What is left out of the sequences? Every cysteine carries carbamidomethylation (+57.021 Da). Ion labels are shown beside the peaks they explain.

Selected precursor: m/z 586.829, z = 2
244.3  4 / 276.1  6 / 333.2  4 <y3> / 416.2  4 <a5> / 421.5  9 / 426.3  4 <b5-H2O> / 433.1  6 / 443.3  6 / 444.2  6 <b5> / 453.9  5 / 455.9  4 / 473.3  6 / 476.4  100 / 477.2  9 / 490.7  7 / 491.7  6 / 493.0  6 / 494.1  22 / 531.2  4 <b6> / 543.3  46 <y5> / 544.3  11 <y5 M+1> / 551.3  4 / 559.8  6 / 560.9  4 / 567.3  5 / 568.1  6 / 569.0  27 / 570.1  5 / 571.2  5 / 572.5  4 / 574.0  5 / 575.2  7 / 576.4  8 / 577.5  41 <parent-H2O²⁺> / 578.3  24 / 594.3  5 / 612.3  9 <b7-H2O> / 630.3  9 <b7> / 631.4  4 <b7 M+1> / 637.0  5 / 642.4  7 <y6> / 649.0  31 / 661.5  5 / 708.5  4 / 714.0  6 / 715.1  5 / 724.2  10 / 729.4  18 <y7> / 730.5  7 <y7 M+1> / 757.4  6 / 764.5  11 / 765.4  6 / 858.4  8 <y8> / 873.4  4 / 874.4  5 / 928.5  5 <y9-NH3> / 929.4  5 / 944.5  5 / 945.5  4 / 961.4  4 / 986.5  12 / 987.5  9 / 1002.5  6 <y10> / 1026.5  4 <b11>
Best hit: LGGSESVPISVK
Conf.: 0.99
Close rivals: -
Modifications: none
Chemical formula: C51H89N13O18
Monoisotopic mass: 1171.6449 Da
Bond coverage: 7 of 11
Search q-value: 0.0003

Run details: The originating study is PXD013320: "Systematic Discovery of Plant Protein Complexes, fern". Species sampled: Ceratopteris richardii. Sample conditions: run type: fraction series; material: frond extract; extract: native extract, size exclusion chromatography. Digestion protease: trypsin. The data come from Orbitrap Fusion. MS2 resolution: low (0.5 m/z tolerance).